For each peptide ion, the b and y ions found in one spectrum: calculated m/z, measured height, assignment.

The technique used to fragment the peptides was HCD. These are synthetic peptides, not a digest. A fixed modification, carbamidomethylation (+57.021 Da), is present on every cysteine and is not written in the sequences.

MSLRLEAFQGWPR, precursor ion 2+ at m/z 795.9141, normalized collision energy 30
175.119 48 y1
219.080 17 b2
272.172 75 y2
488.265 54 b4
515.273 31 y4
567.292 15 b10++
643.331 18 y5
686.878 16 y11++
730.392 65 b6
730.394 65 y12++
790.399 29 y6
801.429 17 b7
861.437 98 y7
990.479 54 y8
1076.556 42 b9
1103.563 100 y9
1133.577 62 b10
1319.656 87 b11

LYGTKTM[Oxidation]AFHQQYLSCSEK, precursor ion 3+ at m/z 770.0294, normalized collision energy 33
147.113 65 y1
276.155 16 y2
277.155 82 b2
334.176 17 b3
363.187 40 y3
523.218 51 y4
610.250 100 y5
640.290 56 y10++
647.816 14 b11++
711.845 16 b12++
723.334 76 y6
793.377 34 b13++
873.385 46 y14++
882.439 15 b8
886.398 71 y7
937.432 33 y15++
1014.456 65 y8
1016.467 59 y17++
1016.966 73 b17++
1097.998 17 y18++
1142.515 74 y9
1279.574 19 y10

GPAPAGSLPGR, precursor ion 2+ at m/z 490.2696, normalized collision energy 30
155.081 35 b2
175.119 1 y1
226.119 21 b3
232.140 1 y2
323.171 2 b4
329.188 12 y7++
329.193 12 y3
377.714 100 y8++
394.208 2 b5
413.233 3 y9++
442.277 4 y4
451.230 1 b6
461.759 1 y10++
529.309 6 y5
586.331 39 y6
657.368 32 y7
754.421 65 y8
825.458 19 y9

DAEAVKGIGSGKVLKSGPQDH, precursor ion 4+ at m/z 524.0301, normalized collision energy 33
156.077 100 y1
187.071 44 b2
248.611 5 y4++
271.104 9 y2
277.122 3 y5++
316.114 14 b3
320.638 3 y6++
370.208 2 y10+++
384.685 4 y7++
387.151 10 b4
389.216 5 y11+++
399.162 2 y3
404.891 2 b13+++
418.226 3 y12+++
437.233 4 y13+++
441.227 5 y8++
474.928 2 y14+++
486.219 2 b5
490.762 10 y9++
493.935 4 y15+++
496.215 9 y4
536.634 27 y16+++
553.237 11 y5
554.809 2 y10++
569.656 9 y17+++
583.320 4 y11++
593.336 23 y18+++
606.833 5 b13++
614.314 3 b6
626.836 5 y12++
636.350 30 y19+++
640.269 28 y6
655.347 25 y13++
660.029 5 y20+++
671.336 11 b7
711.889 6 y14++
727.422 6 b15++
740.399 32 y15++
768.363 13 y7
804.447 13 y16++
881.448 9 y8
980.516 5 y9

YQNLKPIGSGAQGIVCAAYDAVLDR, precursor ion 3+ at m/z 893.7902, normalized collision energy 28
175.119 17 y1
290.146 13 y2
292.129 31 b2
403.230 28 y3
406.172 18 b3
502.298 13 y4
519.256 22 b4
529.785 3 b10++
565.304 7 b11++
573.336 30 y5
577.269 20 y10++
626.803 11 y11++
629.333 16 b12++
647.351 12 b5
657.844 80 b13++
683.345 2 y12++
688.362 36 y6
711.856 1 y13++
714.386 23 b14++
744.404 1 b6
763.920 10 b15++
775.885 4 y14++
843.935 4 b16++
851.426 64 y7
857.488 13 b7
879.454 4 b17++
914.509 3 b8
914.972 3 b18++
922.463 70 y8
993.500 60 y9
996.504 2 b19++
1001.541 4 b9
1017.010 7 y20++
1054.017 1 b20++
1058.563 3 b10
1081.057 4 y21++
1129.600 15 b11
1137.599 2 y22++
1153.531 100 y10
1194.621 4 y23++
1195.612 5 b23++
1252.599 80 y11
1257.659 9 b12
1258.650 7 y24++
1314.680 15 b13
1365.683 6 y12
1422.705 15 y13
1427.764 12 b14
1526.833 8 b15
1550.763 1 y14

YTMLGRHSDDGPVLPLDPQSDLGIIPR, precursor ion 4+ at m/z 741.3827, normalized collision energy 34
175.119 14 y1
265.118 6 b2
272.172 46 y2
287.146 1 b7+++
334.726 1 y6++
385.256 30 y3
396.159 4 b3
473.732 1 b8++
498.340 14 y4
499.785 1 y9++
509.243 1 b4
531.245 1 b9++
548.311 49 y10++
555.361 88 y5
588.759 6 b10++
617.269 39 b11++
665.796 47 b12++
668.445 42 y6
710.893 2 y13++
715.330 100 b13++
722.365 4 b6
771.872 69 b14++
783.472 21 y7
803.390 2 b22+++
820.398 3 b15++
859.424 4 b7
870.504 58 y8
876.941 4 b16++
934.454 18 b17++
946.456 2 b8
998.563 10 y9
1061.483 4 b9
1095.616 21 y10
1148.039 2 b21++
1176.510 10 b10
1210.643 3 y11
1233.532 7 b11
1429.653 5 b13
1542.737 10 b14

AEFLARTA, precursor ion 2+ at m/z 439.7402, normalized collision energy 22
191.103 3 y2
201.087 54 b2
266.166 1 y5++
339.700 30 y6++
344.692 1 b6++
347.204 7 y3
348.155 20 b3
395.216 3 b7++
404.222 2 y7++
418.241 45 y4
461.239 4 b4
531.325 39 y5
678.393 100 y6
688.378 4 b6
789.425 3 b7
807.436 2 y7

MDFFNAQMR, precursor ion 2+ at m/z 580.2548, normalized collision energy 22
175.119 16 y1
247.075 78 b2
306.159 19 y2
383.687 2 y6++
394.143 57 b3
434.218 31 y3
457.221 56 y7++
505.255 37 y4
514.735 5 y8++
541.212 10 b4
619.298 100 y5
655.254 8 b5
726.292 5 b6
766.366 85 y6
854.350 3 b7
913.435 77 y7
985.391 2 b8
1028.462 47 y8

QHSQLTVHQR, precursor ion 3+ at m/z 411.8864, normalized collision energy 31
175.119 32 y1
220.622 45 y3++
266.125 5 b2
270.156 15 y4++
303.178 36 y2
320.680 5 y5++
377.222 8 y6++
440.236 100 y3
481.215 3 b4
484.767 13 y8++
539.305 53 y4
640.353 42 y5
753.437 15 y6

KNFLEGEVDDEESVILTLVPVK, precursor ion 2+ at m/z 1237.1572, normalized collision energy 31
147.113 13 y1
243.145 4 b2
246.181 3 y2
343.234 100 y3
390.214 6 b3
442.302 17 y4
503.298 6 b4
555.386 7 y5
632.340 14 b5
656.434 11 y6
689.362 4 b6
703.310 3 b12++
746.826 7 b13++
769.518 6 y7
796.360 11 b14++
818.404 14 b7
852.902 10 b15++
882.602 7 y8
909.444 3 b16++
917.473 12 b8
959.968 4 b17++
1032.500 8 b9
1068.703 3 y10
1147.527 9 b10
1276.569 3 b11
1326.788 5 y12
1405.612 5 b12
1441.815 6 y13
1492.644 3 b13
1556.842 9 y14
1591.712 9 b14
1655.910 6 y15
1704.796 5 b15
1841.974 4 y17
1971.017 3 y18

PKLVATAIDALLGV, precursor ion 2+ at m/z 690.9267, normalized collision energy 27
118.086 11 y1
175.108 33 y2
226.155 9 b2
288.192 44 y3
339.239 7 b3
401.276 5 y4
438.307 12 b4
455.274 16 b9++
490.792 42 b10++
509.345 12 b5
547.334 32 b11++
603.876 8 b12++
610.392 13 b6
632.387 13 b13++
681.429 14 b7
794.513 17 b8
909.540 13 b9
980.578 51 b10
1093.662 100 b11
1206.746 16 b12
1263.767 4 b13

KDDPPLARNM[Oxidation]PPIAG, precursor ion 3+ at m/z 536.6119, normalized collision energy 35
147.076 30 y2
244.129 6 b2
277.134 3 b5++
333.676 2 b6++
357.213 5 y4
359.156 25 b3
447.246 2 b8++
454.266 4 y5
456.209 10 b4
504.267 38 b9++
528.287 2 y10++
553.262 4 b5
577.785 100 b10++
626.311 13 b11++
666.346 4 b6
674.838 3 b12++
715.344 1 y7
731.380 11 b13++
1007.527 1 b9